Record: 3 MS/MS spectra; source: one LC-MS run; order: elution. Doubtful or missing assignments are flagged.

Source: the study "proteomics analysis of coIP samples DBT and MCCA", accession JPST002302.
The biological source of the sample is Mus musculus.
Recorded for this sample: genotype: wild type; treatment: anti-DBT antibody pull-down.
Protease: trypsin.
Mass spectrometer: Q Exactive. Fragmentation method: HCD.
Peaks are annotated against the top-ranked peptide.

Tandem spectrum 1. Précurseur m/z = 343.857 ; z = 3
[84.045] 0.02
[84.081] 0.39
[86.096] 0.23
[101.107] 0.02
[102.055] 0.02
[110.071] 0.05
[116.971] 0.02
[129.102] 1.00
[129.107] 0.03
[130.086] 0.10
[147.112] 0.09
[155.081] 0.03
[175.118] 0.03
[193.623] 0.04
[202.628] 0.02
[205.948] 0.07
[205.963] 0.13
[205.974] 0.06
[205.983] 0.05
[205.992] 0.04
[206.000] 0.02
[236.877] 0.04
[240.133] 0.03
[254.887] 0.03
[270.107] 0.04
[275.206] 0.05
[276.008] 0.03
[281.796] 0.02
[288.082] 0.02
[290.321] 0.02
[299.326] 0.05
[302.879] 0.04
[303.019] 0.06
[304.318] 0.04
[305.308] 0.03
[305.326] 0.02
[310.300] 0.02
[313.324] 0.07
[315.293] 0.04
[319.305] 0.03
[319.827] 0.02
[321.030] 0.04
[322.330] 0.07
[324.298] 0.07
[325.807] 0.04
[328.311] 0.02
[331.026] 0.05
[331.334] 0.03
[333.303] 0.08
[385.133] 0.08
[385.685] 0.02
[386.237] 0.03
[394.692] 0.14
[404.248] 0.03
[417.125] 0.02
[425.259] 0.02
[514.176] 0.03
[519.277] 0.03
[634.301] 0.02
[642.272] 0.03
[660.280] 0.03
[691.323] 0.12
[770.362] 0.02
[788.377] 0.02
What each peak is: 147.112 = y1 +K | 275.206 = y2 +K | 404.248 = y3 +E | 202.628 = y3++ | 519.277 = y4 +D | 634.301 = y5 +D | 691.323 = y6 +G | 788.377 = y7 +P | 394.692 = y7++ | 129.102 = y1-H2O | 130.086 = y1-NH3 | 386.237 = y3-H2O | 193.623 = y3-H2O++ | 770.362 = y7-H2O | 385.685 = y7-H2O++ | 270.107 = PGD internal | 288.082 = GDD internal | 385.133 = PGDD internal | 417.125 = GDDE internal | 514.176 = PGDDE internal | 642.272 = PGDDEK internal | 84.045 = imm E-H2O | 84.081 = imm K-NH3 | 86.096 = imm L/I | 101.107 = imm K | 102.055 = imm E
Ranking: {"IKPGDDEKK": 0.99}
Backbone bonds with an ion: 7 of 8
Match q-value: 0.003

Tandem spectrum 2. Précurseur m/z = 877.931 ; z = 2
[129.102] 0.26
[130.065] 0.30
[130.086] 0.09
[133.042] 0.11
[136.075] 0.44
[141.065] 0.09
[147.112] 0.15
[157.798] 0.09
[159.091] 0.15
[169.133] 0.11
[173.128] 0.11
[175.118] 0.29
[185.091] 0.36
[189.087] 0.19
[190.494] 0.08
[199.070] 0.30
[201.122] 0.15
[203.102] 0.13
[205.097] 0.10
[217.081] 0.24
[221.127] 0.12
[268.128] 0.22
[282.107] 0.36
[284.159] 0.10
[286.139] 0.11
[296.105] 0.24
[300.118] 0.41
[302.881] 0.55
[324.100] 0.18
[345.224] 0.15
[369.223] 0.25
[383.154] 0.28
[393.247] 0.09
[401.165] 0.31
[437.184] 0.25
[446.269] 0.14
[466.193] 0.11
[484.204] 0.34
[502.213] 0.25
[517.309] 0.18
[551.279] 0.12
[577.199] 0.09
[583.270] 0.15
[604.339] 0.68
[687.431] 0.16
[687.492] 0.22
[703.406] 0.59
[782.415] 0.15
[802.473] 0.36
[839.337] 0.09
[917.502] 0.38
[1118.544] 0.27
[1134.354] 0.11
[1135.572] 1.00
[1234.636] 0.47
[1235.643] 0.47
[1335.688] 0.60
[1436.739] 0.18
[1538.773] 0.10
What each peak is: none made
Ranking: unassigned

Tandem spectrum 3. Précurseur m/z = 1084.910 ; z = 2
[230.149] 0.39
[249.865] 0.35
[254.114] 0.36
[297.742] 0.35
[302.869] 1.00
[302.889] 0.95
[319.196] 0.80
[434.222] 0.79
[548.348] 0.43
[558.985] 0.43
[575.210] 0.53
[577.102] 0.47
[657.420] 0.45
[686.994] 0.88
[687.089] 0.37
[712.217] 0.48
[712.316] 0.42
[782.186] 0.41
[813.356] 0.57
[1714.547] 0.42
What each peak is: none made
Ranking: no peptide assigned